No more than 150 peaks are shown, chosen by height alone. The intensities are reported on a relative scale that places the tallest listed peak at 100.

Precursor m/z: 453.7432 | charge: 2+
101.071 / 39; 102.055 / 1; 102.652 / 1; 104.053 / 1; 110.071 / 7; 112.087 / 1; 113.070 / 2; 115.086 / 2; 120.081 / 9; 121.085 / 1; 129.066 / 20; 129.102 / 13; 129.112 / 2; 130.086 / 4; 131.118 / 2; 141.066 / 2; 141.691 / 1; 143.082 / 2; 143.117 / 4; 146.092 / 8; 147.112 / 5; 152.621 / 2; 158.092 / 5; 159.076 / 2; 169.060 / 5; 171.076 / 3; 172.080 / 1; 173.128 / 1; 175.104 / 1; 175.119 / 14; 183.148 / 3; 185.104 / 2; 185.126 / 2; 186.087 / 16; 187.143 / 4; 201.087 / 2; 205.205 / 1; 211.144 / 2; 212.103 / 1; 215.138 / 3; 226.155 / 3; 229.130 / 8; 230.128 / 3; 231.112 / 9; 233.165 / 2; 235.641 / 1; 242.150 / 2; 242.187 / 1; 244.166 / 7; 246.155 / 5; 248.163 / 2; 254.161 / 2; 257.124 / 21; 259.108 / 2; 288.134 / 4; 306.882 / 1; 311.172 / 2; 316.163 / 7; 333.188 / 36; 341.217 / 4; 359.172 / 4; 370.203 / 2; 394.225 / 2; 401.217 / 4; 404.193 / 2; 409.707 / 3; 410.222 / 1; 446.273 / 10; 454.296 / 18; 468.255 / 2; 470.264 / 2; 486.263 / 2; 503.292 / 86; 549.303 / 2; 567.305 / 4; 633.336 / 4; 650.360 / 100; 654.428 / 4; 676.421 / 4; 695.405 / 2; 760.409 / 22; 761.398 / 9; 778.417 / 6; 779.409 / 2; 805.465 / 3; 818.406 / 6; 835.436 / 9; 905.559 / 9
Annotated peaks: 101.071 -> a2; 112.087 -> imm R-NH3; 120.081 -> imm F; 121.085 -> imm F isotope; 129.066 -> b2; 129.112 -> imm R; 141.066 -> internal-SA-H2O; 158.092 -> y1-NH3; 159.076 -> internal-SA; 175.119 -> y1; 186.087 -> internal-GQ; 229.130 -> a3; 246.155 -> y2; 257.124 -> b3; 316.163 -> y3-NH3; 333.188 -> y3; 404.193 -> b4; 409.707 -> y8-NH3++; 446.273 -> y4; 486.263 -> y5-NH3; 503.292 -> y5; 633.336 -> y6-NH3; 650.360 -> y6; 760.409 -> y7-H2O; 761.398 -> y7-NH3; 778.417 -> y7; 818.406 -> y8-NH3; 835.436 -> y8
Proposed sequence: AGQFGISAR
P(correct): 99%
Theoretical neutral mass: 905.4719 Da; Precursor error: -0.1 ppm; Explained intensity: 70%; Bond coverage: 8 of 8; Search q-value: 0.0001

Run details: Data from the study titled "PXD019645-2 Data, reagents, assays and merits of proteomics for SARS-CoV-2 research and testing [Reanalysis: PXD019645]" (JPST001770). The enzyme used for digestion was trypsin. Acquisition instrument: Orbitrap Fusion Lumos.